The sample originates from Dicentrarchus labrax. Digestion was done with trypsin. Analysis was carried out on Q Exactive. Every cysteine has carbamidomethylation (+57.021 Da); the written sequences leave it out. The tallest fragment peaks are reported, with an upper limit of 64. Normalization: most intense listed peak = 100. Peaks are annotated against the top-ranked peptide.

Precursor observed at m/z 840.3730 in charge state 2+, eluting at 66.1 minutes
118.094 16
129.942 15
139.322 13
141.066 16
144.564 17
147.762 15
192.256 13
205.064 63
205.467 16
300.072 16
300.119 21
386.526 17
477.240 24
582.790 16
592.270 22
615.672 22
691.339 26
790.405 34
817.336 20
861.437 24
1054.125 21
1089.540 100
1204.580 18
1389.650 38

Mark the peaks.
y4 477.24, y5 +D 592.27, y6 +V 691.34, y7 +V 790.41, y8 +A 861.44, y10 +PM 1089.54, y11 +D 1204.58, b2 +M[+15.9949]G 205.06, b2-64 141.07, int PSD 300.12

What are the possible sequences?
M[+15.9949]GSPSDPMAVVDSNTR
Estimated confidence: 0.99

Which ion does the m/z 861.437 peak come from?
Ion y8 is the peak at m/z 861.437: the last 8 residues (AVVDSNTR), charge 1+.

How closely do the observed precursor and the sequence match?
The computed m/z is 840.3718; the error is therefore +1.4 ppm.